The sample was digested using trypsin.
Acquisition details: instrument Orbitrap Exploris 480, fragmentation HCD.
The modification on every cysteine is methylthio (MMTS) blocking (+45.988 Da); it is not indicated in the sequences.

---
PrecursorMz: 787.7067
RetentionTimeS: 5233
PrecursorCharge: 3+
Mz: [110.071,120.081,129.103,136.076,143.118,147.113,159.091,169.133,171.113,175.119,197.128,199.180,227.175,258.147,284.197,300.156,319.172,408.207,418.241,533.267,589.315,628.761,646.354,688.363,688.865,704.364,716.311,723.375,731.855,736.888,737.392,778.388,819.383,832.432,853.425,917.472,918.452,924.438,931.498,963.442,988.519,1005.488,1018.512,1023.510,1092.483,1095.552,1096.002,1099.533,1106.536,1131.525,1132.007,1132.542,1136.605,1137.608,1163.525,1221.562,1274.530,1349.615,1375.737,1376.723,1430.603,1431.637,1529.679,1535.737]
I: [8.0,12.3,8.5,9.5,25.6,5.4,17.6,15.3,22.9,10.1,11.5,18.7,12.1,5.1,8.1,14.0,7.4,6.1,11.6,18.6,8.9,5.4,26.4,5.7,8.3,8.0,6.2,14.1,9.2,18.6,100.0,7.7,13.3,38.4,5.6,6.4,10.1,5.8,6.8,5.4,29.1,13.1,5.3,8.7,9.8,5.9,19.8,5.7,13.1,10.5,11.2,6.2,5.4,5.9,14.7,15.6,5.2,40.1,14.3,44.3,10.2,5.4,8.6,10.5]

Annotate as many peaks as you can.
  110.071 immonium H
  143.118 a2
  159.091 immonium W
  171.113 b2
  175.119 y1
  258.147 b3
  319.172 y3
  408.207 y7-NH3^2
  418.241 y4
  533.267 y5
  628.761 b12-H2O^2
  646.354 y6
  832.432 y7
  931.498 y8
  963.442 b18-H2O^2
  988.519 y9
  1096.002 y20^2
  1131.525 y21^2
  1274.530 b12
  1430.603 b14
  1529.679 b15
  1535.737 y14

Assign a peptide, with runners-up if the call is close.
VASEQSSHPTCTVGVWIDVGSR
Reliability: 0.99